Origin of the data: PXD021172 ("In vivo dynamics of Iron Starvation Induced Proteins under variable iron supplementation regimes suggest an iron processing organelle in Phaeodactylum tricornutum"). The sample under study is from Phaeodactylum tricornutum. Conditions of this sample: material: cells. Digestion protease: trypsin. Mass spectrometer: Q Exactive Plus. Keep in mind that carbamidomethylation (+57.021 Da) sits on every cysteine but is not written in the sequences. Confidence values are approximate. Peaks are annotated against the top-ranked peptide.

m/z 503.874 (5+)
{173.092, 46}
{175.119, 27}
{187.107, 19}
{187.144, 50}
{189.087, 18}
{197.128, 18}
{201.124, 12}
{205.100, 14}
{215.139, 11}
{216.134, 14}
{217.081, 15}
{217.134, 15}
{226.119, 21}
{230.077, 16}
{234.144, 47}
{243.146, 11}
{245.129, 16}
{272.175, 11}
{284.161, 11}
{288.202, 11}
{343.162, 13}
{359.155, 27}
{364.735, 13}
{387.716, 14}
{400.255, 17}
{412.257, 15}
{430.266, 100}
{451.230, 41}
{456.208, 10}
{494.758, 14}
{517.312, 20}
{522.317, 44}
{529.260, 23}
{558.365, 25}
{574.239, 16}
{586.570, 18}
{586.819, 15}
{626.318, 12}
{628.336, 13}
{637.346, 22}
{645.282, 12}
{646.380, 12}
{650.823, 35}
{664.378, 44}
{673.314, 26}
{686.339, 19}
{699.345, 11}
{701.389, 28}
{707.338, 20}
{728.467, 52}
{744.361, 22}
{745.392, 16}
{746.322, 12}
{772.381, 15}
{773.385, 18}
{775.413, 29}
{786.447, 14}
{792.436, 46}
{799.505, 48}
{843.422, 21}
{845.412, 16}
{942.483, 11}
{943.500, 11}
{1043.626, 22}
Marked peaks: 173.092 = b2, 216.134 = y2-H2O, 234.144 = y2, 284.161 = int(PVS), 359.155 = int(KDD), 364.735 = y7^2, 400.255 = y8^2, 412.257 = y4-H2O, 430.266 = y4, 456.208 = int(KDDP), 522.317 = y10^2, 558.365 = y5, 628.336 = y12-H2O^2, 637.346 = y12^2, 701.389 = y13^2, 728.467 = y7, 746.322 = b7, 786.447 = y15^2, 799.505 = y8, 845.412 = b8, 1043.626 = y10
Leading candidate: TASENKDVVAVKDDPFAGLKPVSK (99%)
Calculated monoisotopic mass: 2514.3330 Da
Backbone bonds with an ion: 12 of 23
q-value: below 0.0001
From protein: Lipoprotein, type 6 (PHATRDRAFT_54971, B7G935)
Taxon: Phaeodactylum tricornutum
Precursor neutral mass: 2514.334 Da
Order not fixed by the main ion series: T1-A2, S3-D7, A10-V11, P15-F16, G18-L19, P21-V22, S23-K24